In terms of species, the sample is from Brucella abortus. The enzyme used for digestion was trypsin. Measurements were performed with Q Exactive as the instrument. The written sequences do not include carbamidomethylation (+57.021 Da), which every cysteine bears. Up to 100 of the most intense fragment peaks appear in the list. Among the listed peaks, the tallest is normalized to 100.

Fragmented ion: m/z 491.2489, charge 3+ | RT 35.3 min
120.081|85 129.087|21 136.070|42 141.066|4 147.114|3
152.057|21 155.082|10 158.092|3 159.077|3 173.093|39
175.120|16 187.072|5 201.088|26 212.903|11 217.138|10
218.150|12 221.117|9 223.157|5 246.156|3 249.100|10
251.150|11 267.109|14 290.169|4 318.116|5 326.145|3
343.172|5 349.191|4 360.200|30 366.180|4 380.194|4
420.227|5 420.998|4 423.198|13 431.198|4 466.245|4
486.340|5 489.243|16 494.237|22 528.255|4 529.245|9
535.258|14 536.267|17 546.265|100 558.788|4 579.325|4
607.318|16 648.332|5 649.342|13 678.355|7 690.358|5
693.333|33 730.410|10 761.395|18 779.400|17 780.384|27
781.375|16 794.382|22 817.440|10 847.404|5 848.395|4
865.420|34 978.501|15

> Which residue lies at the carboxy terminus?
Residue: arginine (R).

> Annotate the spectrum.
y1 at 175.12; y2 at 246.16; y3 at 360.20; y4 at 489.24; y5 at 546.27; y6 at 693.33; y7 at 794.38; y8 at 865.42; y9 at 978.50; b5 at 494.24; b6 at 607.32; b7 at 678.36; b8 at 779.40; y1-NH3 at 158.09; y3-NH3 at 343.17; y5-H2O at 528.26; y8-H2O at 847.40; y8-NH3 at 848.40; b8-H2O at 761.40; a5 at 466.25; a6 at 579.33; internal AT-H2O at 155.08; internal GE-CO at 159.08; internal AT at 173.09; internal GE at 187.07; internal HI-CO at 223.16; internal EH-H2O at 249.10; internal HI at 251.15; internal EH at 267.11; internal VEH at 366.18; internal EHI at 380.19; internal GVEH at 423.20; imm(F) at 120.08

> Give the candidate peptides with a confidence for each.
* AGVEHIATFGENAR	0.99

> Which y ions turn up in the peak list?
y1, y2, y3, y4, y5, y6, y7, y8 and y9.